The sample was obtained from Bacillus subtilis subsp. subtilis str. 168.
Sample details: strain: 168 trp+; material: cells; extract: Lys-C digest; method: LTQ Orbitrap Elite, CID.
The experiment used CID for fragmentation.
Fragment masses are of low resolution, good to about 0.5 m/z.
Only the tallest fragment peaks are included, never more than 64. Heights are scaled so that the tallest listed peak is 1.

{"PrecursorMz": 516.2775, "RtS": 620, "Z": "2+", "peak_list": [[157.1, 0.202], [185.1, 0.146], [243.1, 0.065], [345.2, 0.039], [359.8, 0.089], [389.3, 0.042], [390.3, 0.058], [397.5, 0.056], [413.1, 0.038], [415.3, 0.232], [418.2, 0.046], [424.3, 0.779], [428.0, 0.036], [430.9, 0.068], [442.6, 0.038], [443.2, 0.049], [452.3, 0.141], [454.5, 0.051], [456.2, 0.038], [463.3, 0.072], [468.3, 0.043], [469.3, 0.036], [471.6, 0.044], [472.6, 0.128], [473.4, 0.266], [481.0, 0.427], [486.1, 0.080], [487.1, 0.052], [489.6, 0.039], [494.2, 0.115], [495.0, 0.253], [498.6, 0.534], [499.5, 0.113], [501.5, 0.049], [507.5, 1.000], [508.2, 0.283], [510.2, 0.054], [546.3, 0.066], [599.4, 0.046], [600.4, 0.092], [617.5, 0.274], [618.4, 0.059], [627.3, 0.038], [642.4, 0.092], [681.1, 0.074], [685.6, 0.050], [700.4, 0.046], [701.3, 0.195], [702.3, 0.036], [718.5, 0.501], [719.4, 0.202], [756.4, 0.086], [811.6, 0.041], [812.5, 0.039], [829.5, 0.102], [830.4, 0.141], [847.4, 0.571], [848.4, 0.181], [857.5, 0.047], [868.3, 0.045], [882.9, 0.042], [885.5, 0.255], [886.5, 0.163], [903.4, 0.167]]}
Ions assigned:
ion	m/z
a2	157.1
b2	185.1
y6++	359.8
y3	390.3
b4	415.3
y7++	424.3
b5-H2O	468.3
y8++	481.0
precursor-H2O++	507.5
y5-H2O	599.4
y5-NH3	600.4
y5	617.5
y5 iso1	618.4
b6	642.4
y6-H2O	700.4
y6-NH3	701.3
y6-NH3 iso1	702.3
y6	718.5
y6 iso1	719.4
b7	756.4
y7-H2O	829.5
y7-NH3	830.4
y7	847.4
y7 iso1	848.4
a8	857.5
b8	885.5
b8 iso1	886.5
ID: ALETARNEK [very high, 99%]
Mods: none
Theoretical neutral mass: 1030.5407 Da
Precursor mass error: -0.3 ppm
Matched intensity: 64%
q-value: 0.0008
Precursor neutral mass: 1030.540 Da